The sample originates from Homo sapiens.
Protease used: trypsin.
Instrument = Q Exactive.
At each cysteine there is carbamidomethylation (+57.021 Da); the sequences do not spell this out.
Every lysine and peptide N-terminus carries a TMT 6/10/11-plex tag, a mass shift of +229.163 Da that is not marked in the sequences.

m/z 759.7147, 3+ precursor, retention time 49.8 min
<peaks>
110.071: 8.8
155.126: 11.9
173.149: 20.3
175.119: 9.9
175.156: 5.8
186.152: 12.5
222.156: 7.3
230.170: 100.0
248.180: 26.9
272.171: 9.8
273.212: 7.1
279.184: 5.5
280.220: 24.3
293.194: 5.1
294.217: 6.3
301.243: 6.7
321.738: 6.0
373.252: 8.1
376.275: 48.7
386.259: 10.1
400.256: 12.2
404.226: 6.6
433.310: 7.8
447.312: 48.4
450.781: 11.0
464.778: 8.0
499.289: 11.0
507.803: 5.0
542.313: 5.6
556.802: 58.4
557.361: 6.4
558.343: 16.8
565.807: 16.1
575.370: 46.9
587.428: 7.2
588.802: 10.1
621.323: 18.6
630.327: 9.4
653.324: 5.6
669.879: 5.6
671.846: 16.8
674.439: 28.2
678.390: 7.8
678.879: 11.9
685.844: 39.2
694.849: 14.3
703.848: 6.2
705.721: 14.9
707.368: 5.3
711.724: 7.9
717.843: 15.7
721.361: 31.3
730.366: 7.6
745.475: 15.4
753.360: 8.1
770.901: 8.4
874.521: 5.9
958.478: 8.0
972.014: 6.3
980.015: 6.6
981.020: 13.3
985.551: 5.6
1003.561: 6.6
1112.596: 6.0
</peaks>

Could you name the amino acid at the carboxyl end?
Residue: lysine (K).

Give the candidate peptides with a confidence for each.
KM(ox)EES(ph)DEEAVQAK
Confidence: almost certain

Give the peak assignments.
230.170 whole tag | 294.217 b1 2+ | 376.275 y1 | 447.312 y2 | 557.361 y3-H2O | 558.343 y3-NH3 | 575.370 y3 | 587.428 b1 | 588.802 b6-H3PO4 2+ | 653.324 b7-H3PO4 2+ | 674.439 y4 | 717.843 b8-H3PO4 2+ | 745.475 y5 | 753.360 b9-H3PO4 2+ | 874.521 y6 | 985.551 y7-H2O | 1003.561 y7

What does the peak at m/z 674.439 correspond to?
m/z 674.439, ion y4, the last 4 residues (VQAK), charge 1+.

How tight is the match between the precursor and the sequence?
With a calculated m/z of 759.7145, the error comes to +0.3 ppm.